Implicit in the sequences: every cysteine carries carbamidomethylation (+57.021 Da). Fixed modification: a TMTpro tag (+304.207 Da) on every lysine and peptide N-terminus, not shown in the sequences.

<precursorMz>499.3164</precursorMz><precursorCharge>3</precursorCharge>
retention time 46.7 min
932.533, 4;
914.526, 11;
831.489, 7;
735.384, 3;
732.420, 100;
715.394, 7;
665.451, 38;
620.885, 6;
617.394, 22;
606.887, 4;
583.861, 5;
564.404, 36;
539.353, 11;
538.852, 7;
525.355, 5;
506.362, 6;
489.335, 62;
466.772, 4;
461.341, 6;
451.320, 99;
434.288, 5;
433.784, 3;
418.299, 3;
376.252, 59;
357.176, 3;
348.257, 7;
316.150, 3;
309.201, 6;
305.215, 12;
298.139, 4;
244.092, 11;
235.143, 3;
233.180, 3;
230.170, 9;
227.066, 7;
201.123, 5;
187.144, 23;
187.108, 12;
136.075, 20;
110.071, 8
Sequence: AIQDVTIK - 0.99
Formula: C55[13C]14H120N12[15N]4O19 | Intensity explained: 76% | Cleavages seen: 7 of 7 | Protein: RING finger protein 214 (RNF214, Q8ND24) | Protein's organism: Homo sapiens | Measured neutral mass: 1494.927 Da
Peak annotations:
932.533, 4 = b6;
914.526, 11 = b6-H2O;
831.489, 7 = b5;
735.384, 3 = unknown;
732.420, 100 = b4;
715.394, 7 = b4-NH3;
665.451, 38 = y3;
620.885, 6 = unknown;
617.394, 22 = b3;
606.887, 4 = unknown;
583.861, 5 = unknown;
564.404, 36 = y2;
539.353, 11 = unknown;
538.852, 7 = unknown;
525.355, 5 = unknown;
506.362, 6 = unknown;
489.335, 62 = b2;
466.772, 4 = unknown;
461.341, 6 = a2;
451.320, 99 = y1;
434.288, 5 = unknown;
433.784, 3 = unknown;
418.299, 3 = unknown;
376.252, 59 = b1;
357.176, 3 = int(IQD);
348.257, 7 = a1;
316.150, 3 = int(DVT);
309.201, 6 = unknown;
305.215, 12 = cleaved tag;
298.139, 4 = int(DVT-H2O);
244.092, 11 = int(QD);
235.143, 3 = unknown;
233.180, 3 = unknown;
230.170, 9 = unknown;
227.066, 7 = unknown;
201.123, 5 = int(VT);
187.144, 23 = unknown;
187.108, 12 = unknown;
136.075, 20 = unknown;
110.071, 8 = unknown

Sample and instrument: Sample from Homo sapiens. Experimental condition: material: cells. Digestion: trypsin. Dissociation method: HCD.